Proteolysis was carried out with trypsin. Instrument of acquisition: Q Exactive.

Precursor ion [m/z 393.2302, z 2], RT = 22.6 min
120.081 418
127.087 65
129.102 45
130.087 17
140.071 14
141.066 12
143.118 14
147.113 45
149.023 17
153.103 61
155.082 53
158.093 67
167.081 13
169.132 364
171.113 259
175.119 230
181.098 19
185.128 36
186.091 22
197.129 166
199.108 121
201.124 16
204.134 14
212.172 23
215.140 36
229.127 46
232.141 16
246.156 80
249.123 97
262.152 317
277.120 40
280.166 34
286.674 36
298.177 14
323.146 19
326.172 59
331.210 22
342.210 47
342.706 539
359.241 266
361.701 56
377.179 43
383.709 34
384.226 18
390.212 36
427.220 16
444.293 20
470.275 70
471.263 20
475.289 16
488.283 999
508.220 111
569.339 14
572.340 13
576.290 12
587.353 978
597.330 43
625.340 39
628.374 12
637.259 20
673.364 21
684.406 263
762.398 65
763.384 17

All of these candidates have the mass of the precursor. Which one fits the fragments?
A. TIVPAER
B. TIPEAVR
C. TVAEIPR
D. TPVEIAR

Option D. b and y ions matched: 4 for A, 4 for B, 4 for C and 10 for D.

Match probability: 0.99
Assigned peaks: 158.093 (y1-NH3) | 171.113 (a2) | 175.119 (y1) | 181.098 (b2-H2O) | 185.128 (IA internal) | 197.129 (PV internal) | 199.108 (b2) | 246.156 (y2) | 280.166 (b3-H2O) | 298.177 (b3) | 326.172 (PVE internal) | 342.706 (y6^2+) | 359.241 (y3) | 384.226 (p-H2O^2+) | 427.220 (b4) | 470.275 (y4-H2O) | 488.283 (y4) | 569.339 (y5-H2O) | 587.353 (y5) | 684.406 (y6)